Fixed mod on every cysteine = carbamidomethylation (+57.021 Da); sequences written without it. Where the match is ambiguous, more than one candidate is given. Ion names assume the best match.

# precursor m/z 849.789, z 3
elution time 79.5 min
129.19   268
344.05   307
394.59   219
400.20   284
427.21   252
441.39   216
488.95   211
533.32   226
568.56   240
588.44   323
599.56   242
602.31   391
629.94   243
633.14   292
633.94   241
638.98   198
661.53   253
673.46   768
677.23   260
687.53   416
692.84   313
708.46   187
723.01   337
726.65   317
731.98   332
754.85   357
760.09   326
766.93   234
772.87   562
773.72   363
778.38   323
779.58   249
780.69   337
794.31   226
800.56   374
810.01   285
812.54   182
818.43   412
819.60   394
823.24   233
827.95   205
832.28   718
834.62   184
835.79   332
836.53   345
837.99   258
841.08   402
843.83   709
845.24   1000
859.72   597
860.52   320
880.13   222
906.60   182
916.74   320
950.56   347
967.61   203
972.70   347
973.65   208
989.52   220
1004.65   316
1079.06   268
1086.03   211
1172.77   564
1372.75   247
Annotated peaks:
mz,ion
602.31,y6
673.46,y7
859.72,y9
972.70,y10
1172.77,y12
1372.75,y14
754.85,y22(3+)
344.05,b3
812.54,b7
588.44,b10(2+)
638.98,b11(2+)
731.98,b13(2+)
845.24,b15(2+)
400.20,y4-18
843.83,precursor-18(3+)
860.52,y9 isotope
Match: [+43.0058]-DQGLKLNHPETVSLISVAALDGAR 35%
Neutral mass: 2546.345 Da

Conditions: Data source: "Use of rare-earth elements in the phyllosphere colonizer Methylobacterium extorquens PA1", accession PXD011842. The sample derives from Methylorubrum extorquens PA1. Sample conditions: strain: PA1; material: bacterial cells; setting: in planta (Arabidopsis thaliana phyllosphere). The protein sample was treated with trypsin for digestion. Data were collected with HCD fragmentation on Orbitrap Fusion. Low-resolution MS/MS; allow 0.5 m/z on fragment masses.